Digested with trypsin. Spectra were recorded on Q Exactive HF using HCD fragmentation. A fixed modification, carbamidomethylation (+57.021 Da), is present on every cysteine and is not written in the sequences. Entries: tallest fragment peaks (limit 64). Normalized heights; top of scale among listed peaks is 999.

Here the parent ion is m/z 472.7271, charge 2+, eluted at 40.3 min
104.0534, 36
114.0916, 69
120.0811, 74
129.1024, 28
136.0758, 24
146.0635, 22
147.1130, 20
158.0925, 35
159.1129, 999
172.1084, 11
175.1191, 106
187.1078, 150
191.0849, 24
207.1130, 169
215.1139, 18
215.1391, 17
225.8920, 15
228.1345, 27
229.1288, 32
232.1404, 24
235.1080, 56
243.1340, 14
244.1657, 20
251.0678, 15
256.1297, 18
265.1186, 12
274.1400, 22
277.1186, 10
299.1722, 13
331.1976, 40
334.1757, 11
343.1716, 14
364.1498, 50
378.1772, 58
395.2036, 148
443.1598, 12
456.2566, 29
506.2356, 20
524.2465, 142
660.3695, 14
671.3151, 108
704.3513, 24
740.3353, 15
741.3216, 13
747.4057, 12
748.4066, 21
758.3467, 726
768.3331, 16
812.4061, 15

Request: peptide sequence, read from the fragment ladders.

Since the precursor at m/z 472.7271 has charge 2+, its neutral mass is 943.440 Da.

Reading from the C-terminal end, the y series starts at water plus a proton (19.018):
y1 175.1191: +156.1013 = R
y2 232.1404: +57.0213 = G
y3 395.2036: +163.0632 = Y
y4 524.2465: +129.0429 = E
y5 671.3151: +147.0686 = F
y6 758.3467: +87.0316 = S
From the last y ion up to MH+: 186.10 = a mass that would fit S + V

b ions: N-terminus first, starting mass one proton (1.007):
b2 187.1078: +186.1005 = a mass that would fit S + V
b3 274.1400: +87.0322 = S

So far the sequence reads {186.1005}SFEYGR, with masses in place of the unread parts.

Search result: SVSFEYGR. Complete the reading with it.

SV weighs 186.100, for the gap of 186.1005.
Calculated mass 943.440 Da; observed 943.440 Da.

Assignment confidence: 99%
Peaks accounted for:
120.08	imm(F)
136.08	imm(Y)
158.09	y1-NH3
159.11	a2
175.12	y1
187.11	b2
207.11	internal-SF-CO
215.11	y2-NH3
232.14	y2
235.11	internal-SF
256.13	b3-H2O
274.14	b3
277.12	internal-FE
334.18	internal-VSF
364.15	internal-SFE
378.18	y3-NH3
395.20	y3
506.24	y4-H2O
524.25	y4
671.32	y5
740.34	y6-H2O
741.32	y6-NH3
758.35	y6